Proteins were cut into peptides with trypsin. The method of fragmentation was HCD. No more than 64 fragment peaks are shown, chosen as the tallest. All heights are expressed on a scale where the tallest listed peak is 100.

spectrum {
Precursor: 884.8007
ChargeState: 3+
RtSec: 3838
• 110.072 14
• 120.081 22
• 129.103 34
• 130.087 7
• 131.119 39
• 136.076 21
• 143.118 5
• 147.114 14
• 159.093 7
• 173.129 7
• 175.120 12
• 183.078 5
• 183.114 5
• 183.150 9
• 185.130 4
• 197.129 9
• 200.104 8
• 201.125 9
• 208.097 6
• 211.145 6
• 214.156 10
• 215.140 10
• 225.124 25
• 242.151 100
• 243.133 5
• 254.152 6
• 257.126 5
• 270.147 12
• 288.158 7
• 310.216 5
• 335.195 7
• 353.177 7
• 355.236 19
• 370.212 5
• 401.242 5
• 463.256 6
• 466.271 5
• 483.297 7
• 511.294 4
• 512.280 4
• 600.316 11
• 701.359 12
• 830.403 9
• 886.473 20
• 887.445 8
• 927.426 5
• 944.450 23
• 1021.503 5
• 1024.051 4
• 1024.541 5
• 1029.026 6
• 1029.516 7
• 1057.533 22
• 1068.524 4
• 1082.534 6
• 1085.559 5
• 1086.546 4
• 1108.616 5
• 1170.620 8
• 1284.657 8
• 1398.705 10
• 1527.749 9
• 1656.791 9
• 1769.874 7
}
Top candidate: LQLQLSSILEENNLLNETHQTSK - 0.99
Modifications: none
Formula: C113H190N32O41
Theoretical neutral mass: 2651.3766 Da
Matched intensity: 63%
Neutral mass: 2651.380 Da
Stretches of unproven order: L1-Q2, S6-I8, T21-S22
Explained peaks:
mz,ion
147.11,y1
335.20,y3
463.26,y4
600.32,y5
701.36,y6
830.40,y7
944.45,y8
1057.53,y9
1170.62,y10
1284.66,y11
1398.71,y12
1527.75,y13
1656.79,y14
1769.87,y15
1029.03,y18^2
1085.56,y19^2
242.15,b2
355.24,b3
483.30,b4
129.10,y1-H2O
130.09,y1-NH3
159.09,y3-H2O^2
927.43,y8-NH3
225.12,b2-NH3
466.27,b4-NH3
214.16,a2
173.13,LS-CO internal
183.11,LS-H2O internal
201.13,LS internal
270.15,LSS-H2O internal
288.16,LSS internal
370.21,QLQ internal
401.24,LSSI internal
110.07,immonium H